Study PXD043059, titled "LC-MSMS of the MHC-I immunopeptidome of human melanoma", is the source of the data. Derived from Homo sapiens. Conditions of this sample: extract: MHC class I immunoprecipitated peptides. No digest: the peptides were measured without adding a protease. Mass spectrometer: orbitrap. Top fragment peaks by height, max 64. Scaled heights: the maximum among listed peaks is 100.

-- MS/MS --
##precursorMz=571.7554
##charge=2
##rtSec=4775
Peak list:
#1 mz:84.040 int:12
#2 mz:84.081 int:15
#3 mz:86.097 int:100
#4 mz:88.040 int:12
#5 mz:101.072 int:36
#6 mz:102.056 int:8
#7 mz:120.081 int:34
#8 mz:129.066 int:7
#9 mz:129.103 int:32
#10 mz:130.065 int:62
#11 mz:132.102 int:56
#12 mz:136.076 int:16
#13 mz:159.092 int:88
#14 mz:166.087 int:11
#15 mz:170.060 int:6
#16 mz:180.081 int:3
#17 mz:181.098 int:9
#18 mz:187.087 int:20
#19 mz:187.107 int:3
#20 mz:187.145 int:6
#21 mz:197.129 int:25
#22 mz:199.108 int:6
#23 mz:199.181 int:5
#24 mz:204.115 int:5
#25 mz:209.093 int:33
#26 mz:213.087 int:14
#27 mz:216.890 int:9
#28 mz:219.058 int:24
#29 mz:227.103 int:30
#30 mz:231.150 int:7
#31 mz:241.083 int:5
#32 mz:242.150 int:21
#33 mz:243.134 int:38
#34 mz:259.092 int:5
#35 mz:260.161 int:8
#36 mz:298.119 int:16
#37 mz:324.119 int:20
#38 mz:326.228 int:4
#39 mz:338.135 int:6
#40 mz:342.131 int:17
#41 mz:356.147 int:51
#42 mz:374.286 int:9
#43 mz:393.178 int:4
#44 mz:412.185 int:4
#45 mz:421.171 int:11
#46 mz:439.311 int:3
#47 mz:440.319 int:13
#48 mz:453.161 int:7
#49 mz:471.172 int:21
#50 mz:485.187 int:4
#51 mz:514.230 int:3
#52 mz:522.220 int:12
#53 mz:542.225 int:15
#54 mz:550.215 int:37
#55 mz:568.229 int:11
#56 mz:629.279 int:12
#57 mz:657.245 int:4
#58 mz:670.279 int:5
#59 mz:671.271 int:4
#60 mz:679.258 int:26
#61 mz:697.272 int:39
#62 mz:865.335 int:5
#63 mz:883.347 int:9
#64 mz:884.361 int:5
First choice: EPDPEEWQL
Probability correct: 99%
Other contenders: n/a
Modifications: none
Elemental formula: C51H71N11O19
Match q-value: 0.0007
Protein match: Transcription factor Sp3 (SP3, Q02447)
Residues: 554-562
Precursor neutral mass: 1141.496 Da
Peaks accounted for: 132.102 y1; 260.161 y2; 227.103 b2; 342.131 b3; 568.229 b5; 697.272 b6; 883.347 b7; 242.150 y2-H2O; 243.134 y2-NH3; 209.093 b2-H2O; 324.119 b3-H2O; 421.171 b4-H2O; 550.215 b5-H2O; 679.258 b6-H2O; 865.335 b7-H2O; 102.056 a1; 199.108 a2; 213.087 PD internal; 241.083 EE-H2O internal; 259.092 EE internal; 338.135 PEE-H2O internal; 356.147 PEE internal; 471.172 DPEE internal; 542.225 PEEW internal; 86.097 imm. L/I; 88.040 imm. D; 101.072 imm. Q; 159.092 imm. W